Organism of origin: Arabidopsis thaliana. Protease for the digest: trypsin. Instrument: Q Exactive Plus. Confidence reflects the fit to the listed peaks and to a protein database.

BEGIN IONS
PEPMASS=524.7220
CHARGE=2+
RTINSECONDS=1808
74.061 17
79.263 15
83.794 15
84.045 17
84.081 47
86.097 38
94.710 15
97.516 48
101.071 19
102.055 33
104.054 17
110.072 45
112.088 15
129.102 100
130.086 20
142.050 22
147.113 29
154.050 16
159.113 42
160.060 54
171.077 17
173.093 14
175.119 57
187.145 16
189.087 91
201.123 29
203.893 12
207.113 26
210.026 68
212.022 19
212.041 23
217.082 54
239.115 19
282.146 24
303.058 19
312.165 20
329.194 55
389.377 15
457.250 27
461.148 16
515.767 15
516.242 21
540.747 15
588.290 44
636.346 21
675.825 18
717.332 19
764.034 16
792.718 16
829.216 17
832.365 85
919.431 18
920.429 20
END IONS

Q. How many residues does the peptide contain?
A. Its length is 9 residues.

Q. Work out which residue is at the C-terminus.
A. It is arginine (R).

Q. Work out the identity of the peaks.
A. Imm-E-H2O = 84.045; Imm-Q = 101.071; Imm-E = 102.055; Imm-M = 104.054; Imm-R-NH3 = 112.088; y1+ = 175.119; a2+ = 189.087; b2+ = 217.082; y3-NH3+ = 312.165; y3+ = 329.194; y4+ = 457.250; b4+ = 461.148; y5+ = 588.290; y6+ = 717.332; y7+ = 832.365

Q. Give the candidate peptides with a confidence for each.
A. SEDEMQPGR (near certain, 99%)

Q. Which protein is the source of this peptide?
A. Eukaryotic translation initiation factor 4B2 (EIF4B2, Q9SAD7), residues 88 to 96; number of other genes with the same peptide: 1.

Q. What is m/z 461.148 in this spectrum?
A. m/z 461.148 represents b4+, namely the first 4 residues (SEDE), charge 1+.